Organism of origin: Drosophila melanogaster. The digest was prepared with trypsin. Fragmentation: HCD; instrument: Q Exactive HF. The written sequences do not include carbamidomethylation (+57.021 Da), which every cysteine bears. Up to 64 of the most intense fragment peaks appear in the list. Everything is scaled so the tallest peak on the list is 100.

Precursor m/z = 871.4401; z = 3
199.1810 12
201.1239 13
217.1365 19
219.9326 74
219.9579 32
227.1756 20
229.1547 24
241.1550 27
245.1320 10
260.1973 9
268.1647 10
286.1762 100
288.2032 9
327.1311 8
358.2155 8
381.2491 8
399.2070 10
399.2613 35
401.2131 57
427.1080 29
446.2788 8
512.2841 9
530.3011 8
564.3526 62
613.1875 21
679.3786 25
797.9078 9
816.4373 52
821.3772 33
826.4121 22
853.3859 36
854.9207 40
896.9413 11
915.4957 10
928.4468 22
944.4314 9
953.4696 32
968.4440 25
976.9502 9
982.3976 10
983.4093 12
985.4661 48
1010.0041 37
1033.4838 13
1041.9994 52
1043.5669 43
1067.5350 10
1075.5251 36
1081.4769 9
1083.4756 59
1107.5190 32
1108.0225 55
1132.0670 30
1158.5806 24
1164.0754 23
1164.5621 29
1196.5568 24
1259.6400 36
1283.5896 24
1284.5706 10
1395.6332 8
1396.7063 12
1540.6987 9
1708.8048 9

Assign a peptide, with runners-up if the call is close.
#1 TAILMLNM[Oxidation]GGPTHTDQVHDYLLR - very strong

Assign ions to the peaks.
199.18 (IL-CO internal), 217.14 (LM-CO internal), 227.18 (IL internal), 245.13 (LM internal), 268.16 (b3-H2O), 286.18 (b3), 288.20 (y2), 358.22 (ILM internal), 381.25 (b4-H2O), 399.26 (b4), 512.28 (b5-H2O), 530.30 (b5), 564.35 (y4), 679.38 (y5), 797.91 (y13^2), 816.44 (y6), 826.41 (y14^2), 854.92 (y15^2), 915.50 (y7), 928.45 (y16^2), 953.47 (y17-CH4SO^2), 976.95 (y17-NH3^2), 985.47 (y17^2), 1010.00 (y18-CH4SO^2), 1033.48 (y18-NH3^2), 1042.00 (y18^2), 1043.57 (y8), 1075.53 (y19-CH4SO^2), 1107.52 (y19^2), 1108.02 (y19^2 iso1), 1132.07 (y20-CH4SO^2), 1158.58 (y9), 1164.08 (y20^2), 1259.64 (y10), 1396.71 (y11)

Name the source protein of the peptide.
Ferrochelatase, mitochondrial (FeCh, Q9V9S8), residues 29 to 51.

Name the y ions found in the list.
y2, y4, y5, y6, y7, y8, y9, y10, y11, y13, y14, y15, y16, y17, y18, y19 and y20.